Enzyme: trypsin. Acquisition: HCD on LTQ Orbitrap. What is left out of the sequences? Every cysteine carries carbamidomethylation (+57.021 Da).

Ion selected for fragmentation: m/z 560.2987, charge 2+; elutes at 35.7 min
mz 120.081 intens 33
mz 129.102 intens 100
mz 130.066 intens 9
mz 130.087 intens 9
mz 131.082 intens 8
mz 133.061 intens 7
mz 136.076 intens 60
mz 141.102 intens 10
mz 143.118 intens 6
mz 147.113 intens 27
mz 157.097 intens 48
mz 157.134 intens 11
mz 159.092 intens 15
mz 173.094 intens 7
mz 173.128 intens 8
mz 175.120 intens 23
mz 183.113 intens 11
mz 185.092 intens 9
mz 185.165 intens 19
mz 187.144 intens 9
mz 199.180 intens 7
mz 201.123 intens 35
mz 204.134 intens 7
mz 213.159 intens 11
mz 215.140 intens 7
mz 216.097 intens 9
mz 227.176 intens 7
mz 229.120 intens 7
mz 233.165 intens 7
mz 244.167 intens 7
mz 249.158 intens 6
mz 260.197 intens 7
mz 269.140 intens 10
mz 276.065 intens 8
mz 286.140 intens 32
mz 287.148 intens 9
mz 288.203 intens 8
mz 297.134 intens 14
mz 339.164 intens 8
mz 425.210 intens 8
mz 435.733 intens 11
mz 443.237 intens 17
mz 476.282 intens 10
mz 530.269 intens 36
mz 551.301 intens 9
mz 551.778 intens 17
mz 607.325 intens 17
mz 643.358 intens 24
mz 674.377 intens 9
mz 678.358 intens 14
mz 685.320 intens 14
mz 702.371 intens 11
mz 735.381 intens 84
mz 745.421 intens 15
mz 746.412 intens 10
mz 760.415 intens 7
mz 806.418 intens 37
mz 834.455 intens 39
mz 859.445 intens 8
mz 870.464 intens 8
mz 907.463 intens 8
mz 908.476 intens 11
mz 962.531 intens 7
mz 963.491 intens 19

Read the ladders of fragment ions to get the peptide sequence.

Precursor record: m/z 560.2987 | charge 2+ | neutral mass 1118.583 Da.

y series | from C-terminus | start H2O + H+ (19.018):
y1 175.120: +156.102 = R
y2 288.203: +113.083 = L/I
y4 476.282: +188.079 = a gap that fits G + M, or S + T (order open)
y5 607.325: +131.043 = M
y6 678.358: +71.033 = A
y7 735.381: +57.023 = G
y8 834.455: +99.074 = V
y9 963.491: +129.036 = E
Gap between the last y ion and the whole peptide (MH+): 156.10 = a gap that fits R, or G + V (order open)

b series, read from the N-terminus, beginning at a proton (1.007):
b 157.097: +156.090 = a gap that fits R, or G + V (order open)
b 286.140: +129.043 = E

Sequence with mass gaps: [gap 156.090]EVGAM[gap 188.079]LR. I and L are not distinguished.

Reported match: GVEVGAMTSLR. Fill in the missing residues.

156.090 Da is GV, whose residues add up to 156.090.
188.079 Da is TS, whose residues add up to 188.080.
Its calculated mass is 1118.575 Da, and the precursor gives 1118.583.

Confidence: firm, 99%
Ion assignments:
m/z 129.102: a2
m/z 735.381: y7
m/z 157.097: b2
m/z 834.455: y8
m/z 286.140: b3
m/z 175.120: y1
m/z 963.491: y9
m/z 607.325: y5
m/z 551.778: precursor-NH3 2+
m/z 678.358: y6
m/z 476.282: y4
m/z 288.203: y2